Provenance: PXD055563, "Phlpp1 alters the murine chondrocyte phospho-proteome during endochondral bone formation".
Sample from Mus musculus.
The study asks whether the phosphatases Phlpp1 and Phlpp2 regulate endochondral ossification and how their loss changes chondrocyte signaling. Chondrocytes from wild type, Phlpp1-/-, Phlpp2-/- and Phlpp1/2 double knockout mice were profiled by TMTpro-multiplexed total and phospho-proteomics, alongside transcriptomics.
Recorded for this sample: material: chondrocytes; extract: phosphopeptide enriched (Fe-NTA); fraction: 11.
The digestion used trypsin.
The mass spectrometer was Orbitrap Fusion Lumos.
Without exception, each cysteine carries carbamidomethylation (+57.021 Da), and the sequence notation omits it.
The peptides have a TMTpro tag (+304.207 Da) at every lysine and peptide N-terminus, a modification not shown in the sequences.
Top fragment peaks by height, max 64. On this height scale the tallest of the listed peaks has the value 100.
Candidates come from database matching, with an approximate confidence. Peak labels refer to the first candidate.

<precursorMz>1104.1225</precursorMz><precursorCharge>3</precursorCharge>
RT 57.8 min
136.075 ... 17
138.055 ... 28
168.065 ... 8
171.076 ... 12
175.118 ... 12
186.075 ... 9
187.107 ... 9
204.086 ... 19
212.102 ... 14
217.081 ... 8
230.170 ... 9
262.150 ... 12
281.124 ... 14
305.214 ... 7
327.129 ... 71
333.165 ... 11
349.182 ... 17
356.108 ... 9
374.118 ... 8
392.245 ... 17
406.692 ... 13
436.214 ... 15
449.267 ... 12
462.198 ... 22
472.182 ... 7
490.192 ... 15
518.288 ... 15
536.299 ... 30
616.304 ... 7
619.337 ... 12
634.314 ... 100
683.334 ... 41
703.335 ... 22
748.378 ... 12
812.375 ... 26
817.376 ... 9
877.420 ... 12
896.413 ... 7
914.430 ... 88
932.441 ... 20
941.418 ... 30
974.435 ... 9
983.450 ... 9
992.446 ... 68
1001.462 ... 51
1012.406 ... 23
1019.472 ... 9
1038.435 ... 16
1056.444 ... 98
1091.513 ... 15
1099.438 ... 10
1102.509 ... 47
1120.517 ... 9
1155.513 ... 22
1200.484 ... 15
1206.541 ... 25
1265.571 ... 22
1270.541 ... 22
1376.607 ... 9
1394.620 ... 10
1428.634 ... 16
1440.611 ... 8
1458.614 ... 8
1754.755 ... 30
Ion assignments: [(175.118, "y1"), (262.150, "y2"), (349.182, "y3"), (436.214, "y4"), (634.314, "y6"), (1012.406, "y9"), (1099.438, "y10"), (1200.484, "y11"), (392.245, "b1"), (449.267, "b2"), (536.299, "b3"), (683.334, "b4"), (812.375, "b5"), (941.418, "b6"), (1056.444, "b7"), (1155.513, "b8"), (1270.541, "b9"), (1458.614, "b11"), (616.304, "y6-H2O"), (703.335, "y7-H3PO4"), (817.376, "y8-H3PO4"), (914.430, "y9-H3PO4"), (1001.462, "y10-H3PO4"), (1102.509, "y11-H3PO4"), (1265.571, "y12-H3PO4"), (1428.634, "y13-H3PO4"), (1754.755, "y17-H3PO4"), (518.288, "b3-H2O"), (619.337, "b4-CH4SO"), (748.378, "b5-CH4SO"), (877.420, "b6-CH4SO"), (992.446, "b7-CH4SO"), (1038.435, "b7-H2O"), (1091.513, "b8-CH4SO"), (1206.541, "b9-CH4SO"), (1394.620, "b11-CH4SO"), (1440.611, "b11-H2O"), (212.102, "internal PN"), (217.081, "internal DT"), (327.129, "internal PGGD"), (356.108, "internal EED-H2O"), (374.118, "internal EED"), (490.192, "internal PGGDY"), (136.075, "immonium Y"), (305.214, "cleaved tag")]
First choice: SGSM(ox)EEDVDTSPGGDYYTSPNS(ph)PTSSSR
P(correct): 0.99
PTMs: oxidation on M4 and phosphorylation on S22
Chemical formula: C125[13C]7H202N33[15N]2O60PS
Theoretical neutral mass: 3309.3465 Da
Share of listed intensity explained: 83%
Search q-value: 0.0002
Order not fixed by the main ion series: T10-S11, P12-Y17, P20-S22, P23-T24